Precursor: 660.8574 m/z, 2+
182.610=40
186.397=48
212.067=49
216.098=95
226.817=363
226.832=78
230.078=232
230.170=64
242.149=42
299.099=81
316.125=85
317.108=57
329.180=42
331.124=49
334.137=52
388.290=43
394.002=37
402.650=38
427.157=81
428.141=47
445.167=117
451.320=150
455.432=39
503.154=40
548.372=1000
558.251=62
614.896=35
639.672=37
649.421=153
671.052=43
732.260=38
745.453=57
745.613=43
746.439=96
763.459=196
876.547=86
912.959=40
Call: NDSQLNTPK(+304.21) (confidence 99%)
Modifications: a TMTpro tag on K9
Theoretical neutral mass: 1319.7006 Da
Precursor mass error: -0.3 ppm
Explained intensity: 70%
Cleavages seen: 7 of 8
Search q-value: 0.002
Residues whose order the peaks leave open: N1-D2
Peak identities: b2-H2O at 212.067 | internal SQ at 216.098 | b2 at 230.078 | internal QL at 242.149 | b3-H2O at 299.099 | b3 at 317.108 | internal SQL at 329.180 | internal DSQ at 331.124 | b4-H2O at 427.157 | b4-NH3 at 428.141 | b4 at 445.167 | y1 at 451.320 | y2 at 548.372 | b5 at 558.251 | y3 at 649.421 | y4-H2O at 745.453 | y4-NH3 at 746.439 | y4 at 763.459 | y5 at 876.547

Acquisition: Enzyme used for proteolysis: trypsin. Mass spectrometer used: Orbitrap Fusion Lumos.